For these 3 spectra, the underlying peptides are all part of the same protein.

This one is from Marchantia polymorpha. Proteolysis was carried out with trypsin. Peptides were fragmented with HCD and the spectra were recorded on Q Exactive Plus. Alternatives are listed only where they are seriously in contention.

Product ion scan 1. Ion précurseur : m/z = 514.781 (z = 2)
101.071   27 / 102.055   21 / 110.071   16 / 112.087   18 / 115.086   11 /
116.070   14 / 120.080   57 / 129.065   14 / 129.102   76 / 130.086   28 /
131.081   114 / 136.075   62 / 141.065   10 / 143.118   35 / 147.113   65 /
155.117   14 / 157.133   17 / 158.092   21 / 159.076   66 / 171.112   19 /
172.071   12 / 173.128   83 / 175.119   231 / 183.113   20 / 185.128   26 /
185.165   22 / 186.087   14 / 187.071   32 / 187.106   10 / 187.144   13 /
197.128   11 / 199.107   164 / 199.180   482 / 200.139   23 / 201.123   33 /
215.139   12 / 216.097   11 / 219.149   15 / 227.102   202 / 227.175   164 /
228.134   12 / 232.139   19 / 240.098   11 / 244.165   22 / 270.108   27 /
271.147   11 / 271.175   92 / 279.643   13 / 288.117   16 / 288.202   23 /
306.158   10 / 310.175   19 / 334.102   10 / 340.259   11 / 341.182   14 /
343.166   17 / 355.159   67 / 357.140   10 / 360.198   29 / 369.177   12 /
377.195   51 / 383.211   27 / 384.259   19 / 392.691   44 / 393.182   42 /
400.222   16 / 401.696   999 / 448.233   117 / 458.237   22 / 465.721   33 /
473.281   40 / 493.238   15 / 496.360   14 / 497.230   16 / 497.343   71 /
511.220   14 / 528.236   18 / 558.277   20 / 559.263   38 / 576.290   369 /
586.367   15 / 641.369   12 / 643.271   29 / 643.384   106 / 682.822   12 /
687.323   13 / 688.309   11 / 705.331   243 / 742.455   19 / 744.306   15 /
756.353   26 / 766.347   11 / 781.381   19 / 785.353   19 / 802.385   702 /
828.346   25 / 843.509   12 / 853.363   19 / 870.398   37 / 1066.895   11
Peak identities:
175.119	y1
306.158	y2
377.195	y3
448.233	y4
576.290	y5
705.331	y6
802.385	y7
401.696	y7^2
458.237	y8^2
227.175	b2
158.092	y1-NH3
559.263	y5-NH3
687.323	y6-H2O
688.309	y6-NH3
785.353	y7-NH3
392.691	y7-H2O^2
393.182	y7-NH3^2
199.180	a2
199.107	int PE-CO
227.102	int PE
355.159	int PEQ
101.071	Q immonium
102.055	E immonium
112.087	R-NH3 immonium
Rank 1: LLPEQAAMR
Confidence in the match: 0.99
Other contenders: nothing close

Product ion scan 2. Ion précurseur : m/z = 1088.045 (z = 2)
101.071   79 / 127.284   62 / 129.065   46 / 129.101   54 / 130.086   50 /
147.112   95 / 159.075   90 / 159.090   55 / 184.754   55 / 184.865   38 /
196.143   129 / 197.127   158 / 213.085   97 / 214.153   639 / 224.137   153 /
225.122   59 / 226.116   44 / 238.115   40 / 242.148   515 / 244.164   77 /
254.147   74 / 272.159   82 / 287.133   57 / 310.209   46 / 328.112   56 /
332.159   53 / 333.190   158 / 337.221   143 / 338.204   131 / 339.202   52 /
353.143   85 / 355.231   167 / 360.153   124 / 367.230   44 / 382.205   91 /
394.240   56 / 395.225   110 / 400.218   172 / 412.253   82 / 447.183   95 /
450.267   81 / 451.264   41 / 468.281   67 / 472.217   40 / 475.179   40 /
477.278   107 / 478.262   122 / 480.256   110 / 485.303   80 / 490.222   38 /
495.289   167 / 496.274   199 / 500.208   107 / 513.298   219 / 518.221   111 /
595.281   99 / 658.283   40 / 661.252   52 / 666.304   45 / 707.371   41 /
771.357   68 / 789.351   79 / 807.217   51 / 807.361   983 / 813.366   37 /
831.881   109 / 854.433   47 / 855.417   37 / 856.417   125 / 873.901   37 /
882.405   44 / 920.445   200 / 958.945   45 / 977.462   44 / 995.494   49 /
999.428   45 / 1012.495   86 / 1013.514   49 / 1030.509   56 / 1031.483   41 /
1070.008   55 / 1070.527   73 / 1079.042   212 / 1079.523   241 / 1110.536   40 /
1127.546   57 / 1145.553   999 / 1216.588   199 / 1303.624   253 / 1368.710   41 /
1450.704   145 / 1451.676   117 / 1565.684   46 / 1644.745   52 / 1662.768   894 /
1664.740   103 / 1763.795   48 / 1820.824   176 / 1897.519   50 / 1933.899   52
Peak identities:
147.112	y1
333.190	y2
480.256	y3
595.281	y4
807.361	y6
920.445	y7
1145.553	y9
1216.588	y10
1303.624	y11
1450.704	y12
1662.768	y14
831.881	y14^2
1763.795	y15
882.405	y15^2
1820.824	y16
1933.899	y17
242.148	b2
355.231	b3
412.253	b4
513.298	b5
1030.509	b10
1368.710	b13
129.101	y1-H2O
130.086	y1-NH3
789.351	y6-H2O
1031.483	y8-NH3
1127.546	y9-H2O
1644.745	y14-H2O
873.901	y15-NH3^2
958.945	y17-NH3^2
224.137	b2-H2O
225.122	b2-NH3
337.221	b3-H2O
338.204	b3-NH3
394.240	b4-H2O
395.225	b4-NH3
495.289	b5-H2O
496.274	b5-NH3
707.371	b7-H2O
854.433	b8-H2O
855.417	b8-NH3
1012.495	b10-H2O
1110.536	b11-NH3
101.071	a1
214.153	a2
485.303	a5
1079.523	prec-NH3^2
159.075	int GT
213.085	int PD
226.116	int PQ
254.147	int LGT-H2O
272.159	int LGT
328.112	int PDD
339.202	int PQL
360.153	int PDF
447.183	int PDFS
475.179	int PDDF
518.221	int PDFSA
661.252	int PDDFW
666.304	int PQLPDD
159.090	W immonium
Rank 1: QILGTPDFSAPQLPDDFWK
Confidence in the match: 0.99
Other contenders: nothing close

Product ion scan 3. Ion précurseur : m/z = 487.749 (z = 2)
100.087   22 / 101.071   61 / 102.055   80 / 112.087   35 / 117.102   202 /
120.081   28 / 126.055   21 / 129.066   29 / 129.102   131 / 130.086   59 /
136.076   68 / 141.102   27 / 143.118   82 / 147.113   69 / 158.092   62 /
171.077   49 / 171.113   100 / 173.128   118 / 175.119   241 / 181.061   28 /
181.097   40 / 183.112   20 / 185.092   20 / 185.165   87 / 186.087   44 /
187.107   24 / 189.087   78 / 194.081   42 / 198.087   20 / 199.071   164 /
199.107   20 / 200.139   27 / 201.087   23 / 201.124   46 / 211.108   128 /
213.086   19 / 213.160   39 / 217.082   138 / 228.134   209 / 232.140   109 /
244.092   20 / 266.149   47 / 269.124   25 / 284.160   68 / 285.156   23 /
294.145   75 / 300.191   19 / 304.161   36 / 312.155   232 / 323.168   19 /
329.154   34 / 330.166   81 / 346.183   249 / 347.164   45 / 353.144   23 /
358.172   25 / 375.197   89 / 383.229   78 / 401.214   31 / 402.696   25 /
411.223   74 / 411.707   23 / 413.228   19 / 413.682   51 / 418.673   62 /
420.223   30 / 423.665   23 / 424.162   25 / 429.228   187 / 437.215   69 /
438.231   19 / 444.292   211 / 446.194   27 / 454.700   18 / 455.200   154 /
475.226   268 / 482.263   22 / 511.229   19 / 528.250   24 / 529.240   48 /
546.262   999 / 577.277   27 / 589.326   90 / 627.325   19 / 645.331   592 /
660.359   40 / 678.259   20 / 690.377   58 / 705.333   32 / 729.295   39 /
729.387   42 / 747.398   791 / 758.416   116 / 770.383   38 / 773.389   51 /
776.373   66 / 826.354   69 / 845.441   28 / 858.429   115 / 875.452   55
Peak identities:
175.119	y1
346.183	y3
475.226	y4
546.262	y5
645.331	y6
323.168	y6^2
758.416	y7
845.441	y8
217.082	b2
330.166	b3
158.092	y1-NH3
329.154	y3-NH3
528.250	y5-H2O
529.240	y5-NH3
627.325	y6-H2O
199.071	b2-H2O
312.155	b3-H2O
411.223	b4-H2O
482.263	b5-H2O
102.055	a1
189.087	a2
143.118	int VA-CO
171.113	int VA
173.128	int SI-CO
183.112	int SI-H2O
185.165	int IV-CO
201.087	int AE
201.124	int SI
213.160	int IV
300.191	int SIV
112.087	R-NH3 immonium
Rank 1: ESIVAEGNR
Confidence in the match: 0.99
Other contenders: nothing close
Probably co-isolated: VQGTTLAER [z=2] - b2 228.134, b3 285.156, y2 304.161, y3 375.197, y5 589.326, y6 690.377, y7 747.398, y8 875.452

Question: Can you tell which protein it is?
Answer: Uncharacterized protein (Mp_4g05140, A0AAF6B6J3).

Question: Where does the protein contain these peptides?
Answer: QILGTPDFSAPQLPDDFWK (99-117), ESIVAEGNR (628-636), LLPEQAAMR (749-757).

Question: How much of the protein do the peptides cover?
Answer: That is 37 of 1420 residues, so 3%.